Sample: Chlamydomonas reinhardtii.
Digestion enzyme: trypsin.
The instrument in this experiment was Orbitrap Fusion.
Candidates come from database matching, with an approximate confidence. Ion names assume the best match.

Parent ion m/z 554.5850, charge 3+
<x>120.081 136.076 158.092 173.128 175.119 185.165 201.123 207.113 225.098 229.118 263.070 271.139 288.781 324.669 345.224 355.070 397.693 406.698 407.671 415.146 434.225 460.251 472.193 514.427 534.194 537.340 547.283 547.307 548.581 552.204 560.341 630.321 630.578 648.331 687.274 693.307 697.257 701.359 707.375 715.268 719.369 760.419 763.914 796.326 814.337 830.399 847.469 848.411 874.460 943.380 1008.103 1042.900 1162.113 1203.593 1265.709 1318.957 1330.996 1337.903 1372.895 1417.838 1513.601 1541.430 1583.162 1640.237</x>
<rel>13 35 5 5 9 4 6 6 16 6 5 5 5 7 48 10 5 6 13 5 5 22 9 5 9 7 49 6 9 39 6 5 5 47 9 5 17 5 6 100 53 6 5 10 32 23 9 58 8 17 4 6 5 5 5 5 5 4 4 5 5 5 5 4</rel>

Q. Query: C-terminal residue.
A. Residue: arginine (R).

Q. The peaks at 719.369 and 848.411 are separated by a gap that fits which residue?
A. Taking the difference yields 129.042, in agreement with glutamate (E), residue mass 129.043.

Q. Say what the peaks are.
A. 715.268 [b6], 848.411 [y8], 719.369 [y7], 547.283 [y5], 345.224 [y3], 648.331 [y6], 552.204 [b5], 136.076 [immonium Y], 814.337 [b7], 830.399 [y8-H2O], 460.251 [y4], 697.257 [b6-H2O], 943.380 [b8], 225.098 [b2], 407.671 [b7²⁺], 796.326 [b7-H2O], 534.194 [b5-H2O], 548.581 [precursor-H2O³⁺], 687.274 [a6], 175.119 [y1], 472.193 [b8²⁺], 324.669 [y6²⁺], 229.118 [internal VE], 201.123 [internal VE-CO], 701.359 [y7-H2O], 415.146 [internal SPDD], 630.321 [y6-H2O], 158.092 [y1-NH3]

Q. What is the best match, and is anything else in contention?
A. HSPDDYVEATSDGIR (confidence 0.99)
Likely also present: FSNNVLDATK, charge 2, m/z 554.79; its peaks: 434.225 [y4], 547.307 [y5], 760.419 [y7], 874.460 [y8]